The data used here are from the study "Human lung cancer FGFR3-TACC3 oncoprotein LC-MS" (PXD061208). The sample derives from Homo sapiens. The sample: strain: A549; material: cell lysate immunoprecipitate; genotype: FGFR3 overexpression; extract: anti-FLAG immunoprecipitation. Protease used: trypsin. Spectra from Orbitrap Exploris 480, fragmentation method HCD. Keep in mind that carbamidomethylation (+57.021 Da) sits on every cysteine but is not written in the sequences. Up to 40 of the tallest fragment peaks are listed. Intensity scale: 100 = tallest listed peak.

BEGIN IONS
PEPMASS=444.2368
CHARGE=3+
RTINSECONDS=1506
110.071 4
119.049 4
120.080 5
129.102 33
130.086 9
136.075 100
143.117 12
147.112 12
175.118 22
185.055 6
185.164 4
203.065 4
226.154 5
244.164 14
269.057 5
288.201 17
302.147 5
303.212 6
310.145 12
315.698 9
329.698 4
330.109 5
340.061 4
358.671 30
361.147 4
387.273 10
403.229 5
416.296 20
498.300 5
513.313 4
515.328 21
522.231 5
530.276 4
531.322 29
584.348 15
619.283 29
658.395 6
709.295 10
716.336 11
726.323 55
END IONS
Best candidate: DDDKAKPGFLPK
Probability: 0.90
Modified residues: none
Formula: C60H95N15O19
Calculated monoisotopic mass: 1329.6929 Da
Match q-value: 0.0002
Protein match: Protein PRRC2C (PRRC2C, Q9Y520)
Observed mass: 1329.689 Da
Order not shown by the fragments: D1-K6, P7-L10
Fragment matches: y1 at 147.112 | y2 at 244.164 | y6 at 658.395 | y6^2 at 329.698 | y1-18 at 129.102 | y1-17 at 130.086 | y2-18 at 226.154 | a2 at 203.065 | immonium F at 120.080